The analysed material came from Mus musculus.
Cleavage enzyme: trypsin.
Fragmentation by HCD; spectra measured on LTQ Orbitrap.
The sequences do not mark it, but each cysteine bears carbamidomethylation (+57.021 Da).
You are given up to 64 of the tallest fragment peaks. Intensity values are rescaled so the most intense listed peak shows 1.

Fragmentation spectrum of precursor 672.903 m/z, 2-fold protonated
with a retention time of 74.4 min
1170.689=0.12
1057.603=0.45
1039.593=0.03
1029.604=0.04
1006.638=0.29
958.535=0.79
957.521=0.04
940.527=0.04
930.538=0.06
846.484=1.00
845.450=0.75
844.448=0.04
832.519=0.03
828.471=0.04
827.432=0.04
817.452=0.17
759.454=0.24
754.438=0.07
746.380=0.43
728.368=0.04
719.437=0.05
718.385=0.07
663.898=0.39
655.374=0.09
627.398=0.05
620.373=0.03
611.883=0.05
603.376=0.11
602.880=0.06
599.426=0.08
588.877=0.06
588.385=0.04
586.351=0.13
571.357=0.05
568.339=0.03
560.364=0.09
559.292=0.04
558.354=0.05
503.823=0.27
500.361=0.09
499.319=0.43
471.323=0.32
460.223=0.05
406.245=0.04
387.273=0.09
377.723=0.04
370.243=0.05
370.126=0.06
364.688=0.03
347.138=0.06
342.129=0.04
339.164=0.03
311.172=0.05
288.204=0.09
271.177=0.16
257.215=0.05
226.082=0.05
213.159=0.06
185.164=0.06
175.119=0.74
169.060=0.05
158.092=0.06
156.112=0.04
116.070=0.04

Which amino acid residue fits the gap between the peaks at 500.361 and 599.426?
For a gap of 99.065, the match is valine (V), with residue mass 99.068.

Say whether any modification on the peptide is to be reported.
Yes, the peptide bears a deuterated dimethyl label on the N-terminus.

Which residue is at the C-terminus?
R (arginine).

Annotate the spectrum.
y1-NH3 = 158.092, y1 = 175.119, internal VI-CO = 185.164, internal VI = 213.159, y2-NH3 = 271.177, y2 = 288.204, y3-NH3 = 370.243, y3 = 387.273, y4 = 500.361, a6 = 558.354, b6-H2O = 568.339, b6 = 586.351, y5 = 599.426, parent-H2O^2+ = 663.898, a7 = 718.385, b7-H2O = 728.368, b7 = 746.380, y6 = 759.454, a8 = 817.452, b8-H2O = 827.432, b8 = 845.450, a9 = 930.538, b9-H2O = 940.527, b9 = 958.535, a10 = 1029.604, b10-H2O = 1039.593, b10 = 1057.603, b11 = 1170.689

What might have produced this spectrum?
[Dimethyl:2H(4)]-ASGLQPCVIVIR
Est. probability: 0.85

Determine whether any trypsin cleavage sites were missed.
No missed cleavages.

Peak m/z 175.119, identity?
m/z 175.119, ion y1, the last residue (R), charge 1+.